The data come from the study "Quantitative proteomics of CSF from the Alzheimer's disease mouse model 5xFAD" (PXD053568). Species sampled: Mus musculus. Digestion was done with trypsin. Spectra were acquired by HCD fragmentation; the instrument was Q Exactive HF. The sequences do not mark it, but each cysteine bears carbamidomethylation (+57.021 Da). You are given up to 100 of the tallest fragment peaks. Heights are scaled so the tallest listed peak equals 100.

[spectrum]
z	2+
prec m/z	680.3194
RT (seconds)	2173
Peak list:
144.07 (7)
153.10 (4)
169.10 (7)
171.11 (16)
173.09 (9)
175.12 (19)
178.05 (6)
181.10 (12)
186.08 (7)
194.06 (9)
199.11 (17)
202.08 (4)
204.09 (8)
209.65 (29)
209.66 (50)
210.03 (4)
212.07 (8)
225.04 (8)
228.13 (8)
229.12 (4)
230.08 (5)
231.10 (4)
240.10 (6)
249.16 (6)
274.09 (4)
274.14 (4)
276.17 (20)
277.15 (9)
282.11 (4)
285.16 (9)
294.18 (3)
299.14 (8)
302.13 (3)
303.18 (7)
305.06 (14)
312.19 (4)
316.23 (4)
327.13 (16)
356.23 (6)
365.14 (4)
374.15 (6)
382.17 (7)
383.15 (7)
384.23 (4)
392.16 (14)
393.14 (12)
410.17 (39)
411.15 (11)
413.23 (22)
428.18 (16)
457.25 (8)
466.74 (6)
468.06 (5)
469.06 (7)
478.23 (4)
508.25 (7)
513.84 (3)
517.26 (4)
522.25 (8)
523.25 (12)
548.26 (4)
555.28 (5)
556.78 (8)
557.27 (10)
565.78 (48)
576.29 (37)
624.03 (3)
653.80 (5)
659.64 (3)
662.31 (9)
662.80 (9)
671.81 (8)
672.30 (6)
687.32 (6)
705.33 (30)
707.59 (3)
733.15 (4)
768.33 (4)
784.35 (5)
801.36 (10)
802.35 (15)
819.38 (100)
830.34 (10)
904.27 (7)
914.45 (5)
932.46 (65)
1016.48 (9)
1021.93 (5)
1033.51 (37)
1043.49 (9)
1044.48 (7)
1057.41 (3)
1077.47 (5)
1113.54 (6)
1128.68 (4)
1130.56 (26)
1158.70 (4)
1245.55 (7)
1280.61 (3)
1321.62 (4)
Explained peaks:
- y1 +R, 175.12
- y2 +T, 276.17
- y3 +H, 413.23
- y4 +Y, 576.29
- y5 +E, 705.33
- y6 +N, 819.38
- y7 +L, 932.46
- y8 +T, 1033.51
- y9 +P, 1130.56
- y9++, 565.78
- b2 +(fo)-SN, 230.08
- b3 +P, 327.13
- b4 +T, 428.18
- b7 +LNE, 784.35
- y5-H2O, 687.32
- y6-H2O, 801.36
- y6-NH3, 802.35
- y7-H2O, 914.45
- y8-NH3, 1016.48
- y8-H2O++, 508.25
- y9-NH3, 1113.54
- y9-H2O++, 556.78
- y9-NH3++, 557.27
- b2-H2O, 212.07
- b4-H2O, 410.17
- b4-NH3, 411.15
- b5-H2O, 523.25
- a2, 202.08
- a3, 299.14
- prec-NH3++, 671.81
- internal-PT-CO, 171.11
- internal-PT-H2O, 181.10
- internal-PT, 199.11
- internal-LN, 228.13
- internal-PTL-H2O, 294.18
- internal-PTL, 312.19
- internal-PTLNE, 555.28
Proposed peptide: (fo)-SNPTLNEYHTR (85%)
Modifications: formylation on the N-terminus; Elemental formula: C57H86N18O21; Precursor mass error: +2.0 ppm; Explained intensity: 60%; Observed mass: 1358.624 Da; Order not fixed by the main ion series: S1-N2